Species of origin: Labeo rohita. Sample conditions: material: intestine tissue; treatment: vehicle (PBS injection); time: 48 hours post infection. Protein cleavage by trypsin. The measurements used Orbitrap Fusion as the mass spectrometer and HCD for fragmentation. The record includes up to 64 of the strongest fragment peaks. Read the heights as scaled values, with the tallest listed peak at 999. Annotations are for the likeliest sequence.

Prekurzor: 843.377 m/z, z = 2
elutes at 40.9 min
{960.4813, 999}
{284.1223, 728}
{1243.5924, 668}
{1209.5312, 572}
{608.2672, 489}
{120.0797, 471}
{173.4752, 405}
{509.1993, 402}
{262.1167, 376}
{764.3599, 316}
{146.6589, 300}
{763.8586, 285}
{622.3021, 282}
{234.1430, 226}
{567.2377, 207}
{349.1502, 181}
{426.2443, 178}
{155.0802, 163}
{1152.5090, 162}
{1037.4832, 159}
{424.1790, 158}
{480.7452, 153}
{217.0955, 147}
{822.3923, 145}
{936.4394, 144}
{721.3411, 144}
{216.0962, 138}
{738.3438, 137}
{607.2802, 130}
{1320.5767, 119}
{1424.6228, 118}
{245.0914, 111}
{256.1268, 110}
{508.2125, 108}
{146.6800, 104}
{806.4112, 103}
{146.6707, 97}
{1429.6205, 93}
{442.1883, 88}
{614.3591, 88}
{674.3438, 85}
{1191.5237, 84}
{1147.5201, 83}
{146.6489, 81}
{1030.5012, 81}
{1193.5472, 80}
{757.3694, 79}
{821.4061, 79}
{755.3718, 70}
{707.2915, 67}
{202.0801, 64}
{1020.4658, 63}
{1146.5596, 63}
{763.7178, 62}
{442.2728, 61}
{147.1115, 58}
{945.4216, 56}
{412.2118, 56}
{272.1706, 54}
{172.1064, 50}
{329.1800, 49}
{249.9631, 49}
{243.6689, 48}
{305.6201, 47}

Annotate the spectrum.
y11 (1209.53), y5 (608.27), imm F (120.08), y4 (509.20), b2 (262.12), y2 (234.14), b3 (349.15), y10 (1152.51), y9 (1037.48), y7 (822.39), y8 (936.44), y6 (721.34), y12-NH3 (1320.58), y13 (1424.62), b2-NH3 (245.09), y11-H2O (1191.52), y9-NH3 (1020.47), y1 (147.11), int NTI (329.18)

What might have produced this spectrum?
FNSQGDTNTIVC(+57.02)N(+0.98)SK (very strong, 99%)

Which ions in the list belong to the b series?
b2 and b3.

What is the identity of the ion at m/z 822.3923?
The m/z 822.3923 peak is y7, meaning the last 7 residues (TIVCNSK), charge 1+.